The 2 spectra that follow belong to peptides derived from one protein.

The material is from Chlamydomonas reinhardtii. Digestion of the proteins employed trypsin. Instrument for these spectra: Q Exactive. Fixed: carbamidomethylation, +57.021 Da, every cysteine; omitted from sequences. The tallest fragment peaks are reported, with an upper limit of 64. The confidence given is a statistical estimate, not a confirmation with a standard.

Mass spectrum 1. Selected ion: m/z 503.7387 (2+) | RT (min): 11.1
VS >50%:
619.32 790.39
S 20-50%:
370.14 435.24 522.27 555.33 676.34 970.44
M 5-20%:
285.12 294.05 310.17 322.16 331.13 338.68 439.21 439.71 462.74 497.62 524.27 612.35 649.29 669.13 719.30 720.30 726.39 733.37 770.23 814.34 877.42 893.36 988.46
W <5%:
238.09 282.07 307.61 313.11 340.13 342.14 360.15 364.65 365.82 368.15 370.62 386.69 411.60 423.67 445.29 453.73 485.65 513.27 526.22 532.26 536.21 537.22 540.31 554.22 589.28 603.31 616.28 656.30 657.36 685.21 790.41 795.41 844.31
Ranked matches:
1. ESGGGPSLM[+15.9949]R, probability 0.99
Interpreted peaks: 322.16 (y2), 435.24 (y3), 522.27 (y4), 619.32 (y5), 310.17 (y5^2), 676.34 (y6), 338.68 (y6^2), 733.37 (y7), 790.39 (y8), 877.42 (y9), 439.21 (y9^2), 331.13 (b4), 555.33 (y5-CH4SO), 612.35 (y6-CH4SO), 726.39 (y8-CH4SO), 386.69 (y8-H2O^2), 313.11 (b4-H2O), 370.14 (b5-H2O), 554.22 (b7-H2O), 814.34 (b9-H2O), 439.71 (y9^2 13C)

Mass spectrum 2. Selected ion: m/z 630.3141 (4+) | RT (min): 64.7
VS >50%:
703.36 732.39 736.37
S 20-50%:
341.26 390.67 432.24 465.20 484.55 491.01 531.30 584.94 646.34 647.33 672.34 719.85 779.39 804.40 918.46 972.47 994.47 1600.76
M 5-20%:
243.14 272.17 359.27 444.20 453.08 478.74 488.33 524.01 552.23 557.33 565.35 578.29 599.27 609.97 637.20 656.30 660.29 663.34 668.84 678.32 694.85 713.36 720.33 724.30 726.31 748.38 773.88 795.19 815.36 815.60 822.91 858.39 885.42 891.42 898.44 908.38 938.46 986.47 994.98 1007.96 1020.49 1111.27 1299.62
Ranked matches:
1. KLVFDEWEEVRDPATGDVAWR, probability 0.99
Interpreted peaks: 432.24 (y3), 531.30 (y4), 646.34 (y5), 703.36 (y6), 804.40 (y7), 736.37 (y13^2), 1600.76 (y14), 341.26 (b3), 488.33 (b4), 732.39 (b6), 918.46 (b7), 773.88 (b12^2), 994.47 (b17^2), 663.34 (y12-NH3^2), 885.42 (y15-NH3^2)

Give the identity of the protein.
WW domain-containing protein (CHLRE_09g408700v5, A0A2K3DFH5).

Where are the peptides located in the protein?
KLVFDEWEEVRDPATGDVAWR (73-93), ESGGGPSLMR (180-189).

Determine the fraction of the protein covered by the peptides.
Together they cover 31 out of 214 residues (14%).